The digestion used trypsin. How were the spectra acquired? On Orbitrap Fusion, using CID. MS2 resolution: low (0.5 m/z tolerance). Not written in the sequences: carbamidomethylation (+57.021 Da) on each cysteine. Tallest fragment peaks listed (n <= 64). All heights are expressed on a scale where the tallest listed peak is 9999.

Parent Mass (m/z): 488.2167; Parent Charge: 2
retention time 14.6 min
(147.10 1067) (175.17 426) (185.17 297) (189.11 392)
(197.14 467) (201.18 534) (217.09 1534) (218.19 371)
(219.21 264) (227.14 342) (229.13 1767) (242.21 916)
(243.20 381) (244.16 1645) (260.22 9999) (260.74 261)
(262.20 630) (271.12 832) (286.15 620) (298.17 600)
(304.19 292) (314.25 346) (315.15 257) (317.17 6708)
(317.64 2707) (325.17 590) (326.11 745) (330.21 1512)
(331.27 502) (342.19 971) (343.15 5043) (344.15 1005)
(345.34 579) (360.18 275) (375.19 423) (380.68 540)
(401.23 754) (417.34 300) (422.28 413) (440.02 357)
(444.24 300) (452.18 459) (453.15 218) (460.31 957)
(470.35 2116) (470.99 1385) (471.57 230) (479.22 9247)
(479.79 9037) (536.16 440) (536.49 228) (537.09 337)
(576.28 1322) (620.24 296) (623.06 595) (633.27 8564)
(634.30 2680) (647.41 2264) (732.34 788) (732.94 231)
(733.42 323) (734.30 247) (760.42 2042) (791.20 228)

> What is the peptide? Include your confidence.
QDVPGGCSR
Match probability: 0.99

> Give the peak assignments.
{"175.17": "y_1", "262.20": "y_2", "633.27": "y_6", "317.17": "y_6²⁺", "732.34": "y_7", "343.15": "b_3", "227.14": "b_2-NH3", "325.17": "b_3-H2O", "326.11": "b_3-NH3", "244.16": "b_2 or y_2-H2O", "634.30": "y_6 isotope"}